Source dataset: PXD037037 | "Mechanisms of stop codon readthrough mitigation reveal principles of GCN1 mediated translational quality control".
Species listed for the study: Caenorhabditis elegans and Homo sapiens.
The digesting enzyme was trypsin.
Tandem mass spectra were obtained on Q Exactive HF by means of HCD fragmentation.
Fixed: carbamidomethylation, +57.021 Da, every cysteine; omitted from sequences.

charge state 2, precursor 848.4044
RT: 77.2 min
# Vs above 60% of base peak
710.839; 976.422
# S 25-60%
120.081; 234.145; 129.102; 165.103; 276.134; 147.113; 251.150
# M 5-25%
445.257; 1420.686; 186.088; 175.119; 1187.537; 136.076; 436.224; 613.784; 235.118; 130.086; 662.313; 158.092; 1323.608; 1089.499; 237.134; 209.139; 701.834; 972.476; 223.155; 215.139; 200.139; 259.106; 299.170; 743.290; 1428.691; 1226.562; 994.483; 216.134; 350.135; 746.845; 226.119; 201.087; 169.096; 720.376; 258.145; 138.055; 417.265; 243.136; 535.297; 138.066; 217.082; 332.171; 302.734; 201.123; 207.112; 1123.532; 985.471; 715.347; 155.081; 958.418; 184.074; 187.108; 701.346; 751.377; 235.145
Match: FQPPHLPQEADSDSK
Chance of being right: 0.99
Chemical formula: C74H110N20O26
Backbone bonds with an ion: 7 of 14
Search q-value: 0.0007
Organism: Caenorhabditis elegans
Neutral mass: 1694.794 Da
Matched peaks: y13^2 710.839 | y9 976.422 | Imm-F 120.081 | y2 234.145 | y1-H2O 129.102 | b2 276.134 | y1 147.113 | int(HL) 251.150 | int(PPHL) 445.257 | y13 1420.686 | y11^2 613.784 | int(PH) 235.118 | y1-NH3 130.086 | y12^2 662.313 | y12 1323.608 | y10 1089.499 | y13-H2O^2 701.834 | int(HL-CO) 223.155 | b2-NH3 259.106 | y11 1226.562 | y2-H2O 216.134 | int(QP) 226.119 | int(EA) 201.087 | b6 720.376 | int(PPH) 332.171 | y9-H2O 958.418